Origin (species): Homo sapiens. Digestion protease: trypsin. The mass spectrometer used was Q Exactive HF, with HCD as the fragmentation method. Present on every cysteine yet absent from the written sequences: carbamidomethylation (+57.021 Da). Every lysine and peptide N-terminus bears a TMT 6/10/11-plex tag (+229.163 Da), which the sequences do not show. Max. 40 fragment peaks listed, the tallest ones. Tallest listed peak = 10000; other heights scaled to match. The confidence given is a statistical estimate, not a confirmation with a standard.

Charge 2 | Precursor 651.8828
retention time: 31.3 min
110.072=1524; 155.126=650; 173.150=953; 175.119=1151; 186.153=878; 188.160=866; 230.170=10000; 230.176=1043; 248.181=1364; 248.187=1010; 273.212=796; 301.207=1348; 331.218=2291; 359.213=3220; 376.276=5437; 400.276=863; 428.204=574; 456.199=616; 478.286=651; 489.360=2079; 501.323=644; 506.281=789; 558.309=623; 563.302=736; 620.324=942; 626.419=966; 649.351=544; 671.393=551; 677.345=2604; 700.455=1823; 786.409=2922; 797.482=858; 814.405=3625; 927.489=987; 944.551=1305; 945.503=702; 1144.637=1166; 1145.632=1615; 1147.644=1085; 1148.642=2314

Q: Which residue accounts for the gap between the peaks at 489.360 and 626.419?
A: With a residue mass of 137.059, histidine (H) matches the gap of 137.059.

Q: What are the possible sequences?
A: EFGGGHIK
Estimated probability: 99%
Other contenders: none close

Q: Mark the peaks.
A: 110.072 -> imm. H | 230.170 -> tag ion | 331.218 -> a1 | 359.213 -> b1 | 376.276 -> y1 | 478.286 -> a2 | 489.360 -> y2 | 506.281 -> b2 | 563.302 -> b3 | 620.324 -> b4 | 626.419 -> y3 | 649.351 -> a5 | 677.345 -> b5 | 786.409 -> a6 | 797.482 -> y6 | 814.405 -> b6 | 927.489 -> b7 | 944.551 -> y7

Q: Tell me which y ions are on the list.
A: y1, y2, y3, y6 and y7.

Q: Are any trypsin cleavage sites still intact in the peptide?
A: Zero missed sites.

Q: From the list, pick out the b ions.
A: b1, b2, b3, b4, b5, b6 and b7.